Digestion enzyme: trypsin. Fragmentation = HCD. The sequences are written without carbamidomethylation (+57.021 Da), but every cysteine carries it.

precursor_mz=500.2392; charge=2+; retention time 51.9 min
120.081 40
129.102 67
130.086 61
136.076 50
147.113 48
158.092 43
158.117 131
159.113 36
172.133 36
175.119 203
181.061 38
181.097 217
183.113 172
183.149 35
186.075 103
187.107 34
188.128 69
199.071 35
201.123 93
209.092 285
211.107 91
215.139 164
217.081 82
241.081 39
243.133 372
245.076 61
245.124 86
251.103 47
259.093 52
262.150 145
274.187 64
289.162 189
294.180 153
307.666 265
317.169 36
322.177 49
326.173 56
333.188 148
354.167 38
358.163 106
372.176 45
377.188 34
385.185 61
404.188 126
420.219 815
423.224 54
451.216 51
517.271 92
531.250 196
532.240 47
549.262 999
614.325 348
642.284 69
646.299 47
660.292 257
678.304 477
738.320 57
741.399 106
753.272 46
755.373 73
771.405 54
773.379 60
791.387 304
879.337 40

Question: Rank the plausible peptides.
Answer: [Gln->pyro-Glu]-QPLEESASR - 99%

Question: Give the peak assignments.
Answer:
ion	m/z
y1-NH3	158.092
y1	175.119
a2	181.097
int(ES-H2O)	199.071
b2	209.092
int(LE-CO)	215.139
int(ES)	217.081
int(EE-H2O)	241.081
int(LE)	243.133
y2-NH3	245.124
int(EE)	259.093
y2	262.150
a3	294.180
b3	322.177
y3	333.188
int(LEE-H2O)	354.167
int(LEE)	372.176
y4	420.219
a4	423.224
b4	451.216
y5-H2O	531.250
y5-NH3	532.240
y5	549.262
y6-H2O	660.292
y6	678.304
y7-H2O	773.379
y7	791.387

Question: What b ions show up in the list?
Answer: b2, b3 and b4.

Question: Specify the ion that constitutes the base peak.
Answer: Identity of m/z 549.262: y5 - the last 5 residues (ESASR), charge 1+.

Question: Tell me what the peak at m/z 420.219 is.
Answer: The peak at m/z 420.219 is y4: the last 4 residues (SASR), charge 1+.

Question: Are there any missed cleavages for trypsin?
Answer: No, none.